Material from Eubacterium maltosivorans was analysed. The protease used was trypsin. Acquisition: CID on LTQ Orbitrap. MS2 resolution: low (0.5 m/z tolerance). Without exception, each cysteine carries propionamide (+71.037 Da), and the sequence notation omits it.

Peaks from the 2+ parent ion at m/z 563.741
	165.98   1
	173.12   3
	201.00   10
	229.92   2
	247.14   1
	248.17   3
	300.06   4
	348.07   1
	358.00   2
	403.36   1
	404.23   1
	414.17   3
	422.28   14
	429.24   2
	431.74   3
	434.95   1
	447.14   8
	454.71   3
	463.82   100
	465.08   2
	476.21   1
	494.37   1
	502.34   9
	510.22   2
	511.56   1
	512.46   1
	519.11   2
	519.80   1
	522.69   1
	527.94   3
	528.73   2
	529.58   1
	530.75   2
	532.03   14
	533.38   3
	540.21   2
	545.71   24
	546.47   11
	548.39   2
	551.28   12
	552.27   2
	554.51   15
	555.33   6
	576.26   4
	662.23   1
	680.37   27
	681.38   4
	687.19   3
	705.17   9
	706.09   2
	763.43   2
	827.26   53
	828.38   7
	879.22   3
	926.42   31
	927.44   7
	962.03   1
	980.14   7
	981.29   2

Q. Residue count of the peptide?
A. Residue count: 9.

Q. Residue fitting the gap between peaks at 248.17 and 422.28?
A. The gap amounts to 174.11; the matching residue is cysteine (C) with propionamide at residue mass 174.05.

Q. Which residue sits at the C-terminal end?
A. Lysine (K).

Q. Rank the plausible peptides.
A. AEVM[Oxidation]EECTK
Match confidence: 99%

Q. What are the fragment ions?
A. 173.12 a2, 201.00 b2, 248.17 y2, 300.06 b3, 414.17 y6^2+, 422.28 y3, 429.24 b4-H2O, 447.14 b4, 463.82 y7^2+, 551.28 y4, 552.27 y4 isotope, 554.51 p-H2O^2+, 576.26 b5, 680.37 y5, 681.38 y5 isotope, 687.19 b6-H2O, 705.17 b6, 706.09 b6 isotope, 827.26 y6, 828.38 y6 isotope, 879.22 b7, 926.42 y7, 927.44 y7 isotope, 980.14 b8, 981.29 b8 isotope